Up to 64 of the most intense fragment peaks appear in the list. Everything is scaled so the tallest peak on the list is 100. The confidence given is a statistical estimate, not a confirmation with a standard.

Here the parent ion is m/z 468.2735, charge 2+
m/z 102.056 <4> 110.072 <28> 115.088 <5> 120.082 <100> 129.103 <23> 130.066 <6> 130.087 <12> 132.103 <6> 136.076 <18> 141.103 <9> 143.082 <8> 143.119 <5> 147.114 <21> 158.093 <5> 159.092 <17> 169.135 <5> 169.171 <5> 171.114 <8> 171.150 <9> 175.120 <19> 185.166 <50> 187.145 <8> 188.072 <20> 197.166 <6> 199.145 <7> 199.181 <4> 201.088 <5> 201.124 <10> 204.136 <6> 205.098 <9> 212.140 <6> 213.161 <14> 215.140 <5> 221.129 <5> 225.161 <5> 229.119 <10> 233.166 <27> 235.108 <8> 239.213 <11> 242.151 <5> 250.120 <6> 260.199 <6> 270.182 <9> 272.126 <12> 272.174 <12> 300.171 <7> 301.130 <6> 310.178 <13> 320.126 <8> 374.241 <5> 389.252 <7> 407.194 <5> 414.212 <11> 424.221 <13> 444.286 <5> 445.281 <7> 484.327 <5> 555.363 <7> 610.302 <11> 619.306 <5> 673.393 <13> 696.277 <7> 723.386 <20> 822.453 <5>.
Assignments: y(1)-H2O (129.103), y(1)-NH3 (130.087), immonium Y (136.076), y(1) (147.114), immonium W (159.092), a(2) (185.166), b(2) (213.161), y(2) (310.178), y(3)-NH3 (407.194), y(3) (424.221), y(4) (610.302), y(5) (723.386), y(6) (822.453)
Ranking:
1. LVLWNYK (prob. 99%)
Molecular formula: C47H70N10O10
Theoretical neutral mass: 934.5276 Da
Matched intensity: 30%
Bond coverage: 6 of 6
Protein's organism: Candida albicans
Residues whose order the peaks leave open: none

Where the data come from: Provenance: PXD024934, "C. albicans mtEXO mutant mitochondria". Taxon: Candida albicans. Sample conditions: material: isolated mitochondria; extract: FASP trypsin digest. For digestion, trypsin was used. Fragmentation: HCD; instrument: LTQ Orbitrap Elite.